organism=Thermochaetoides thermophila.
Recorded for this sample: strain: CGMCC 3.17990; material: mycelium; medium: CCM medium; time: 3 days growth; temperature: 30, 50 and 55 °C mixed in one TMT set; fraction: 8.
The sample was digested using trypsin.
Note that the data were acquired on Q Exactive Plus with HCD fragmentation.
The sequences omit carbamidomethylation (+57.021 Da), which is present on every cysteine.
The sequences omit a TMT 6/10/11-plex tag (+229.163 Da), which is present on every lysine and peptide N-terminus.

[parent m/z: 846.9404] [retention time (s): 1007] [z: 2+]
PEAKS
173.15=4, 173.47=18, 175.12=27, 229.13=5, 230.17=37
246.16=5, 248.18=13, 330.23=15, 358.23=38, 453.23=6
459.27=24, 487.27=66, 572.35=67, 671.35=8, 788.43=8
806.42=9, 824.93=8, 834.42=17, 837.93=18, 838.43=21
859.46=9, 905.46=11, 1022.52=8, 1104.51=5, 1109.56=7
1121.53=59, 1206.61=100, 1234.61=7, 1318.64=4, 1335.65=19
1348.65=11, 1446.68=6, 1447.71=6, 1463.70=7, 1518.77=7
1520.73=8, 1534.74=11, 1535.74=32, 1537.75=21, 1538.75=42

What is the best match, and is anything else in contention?
QEPSYATDINVAR
Estimated probability: 0.99

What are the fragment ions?
m/z 175.12: y(1)
m/z 229.13: y(2)-NH3
m/z 230.17: intact tag
m/z 246.16: y(2)
m/z 330.23: a(1)
m/z 358.23: b(1)
m/z 487.27: b(2)
m/z 572.35: y(5)
m/z 671.35: b(4)
m/z 788.43: y(7)
m/z 806.42: a(5)
m/z 834.42: b(5)
m/z 837.93: prec-H2O^2+
m/z 838.43: prec-NH3^2+
m/z 859.46: y(8)
m/z 905.46: b(6)
m/z 1022.52: y(9)
m/z 1104.51: b(8)-NH3
m/z 1109.56: y(10)
m/z 1121.53: b(8)
m/z 1206.61: y(11)
m/z 1234.61: b(9)
m/z 1318.64: y(12)-NH3
m/z 1335.65: y(12)
m/z 1348.65: b(10)
m/z 1447.71: b(11)
m/z 1518.77: b(12)

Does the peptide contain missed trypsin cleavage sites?
No site was missed.

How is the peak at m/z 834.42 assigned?
m/z 834.42 corresponds to b(5), i.e. the first 5 residues (QEPSY), charge 1+.

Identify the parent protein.
RNA-binding protein rnp24-like protein (CTHT_0062810, G0SE82, Chaetomium thermophilum), residues 407 to 419.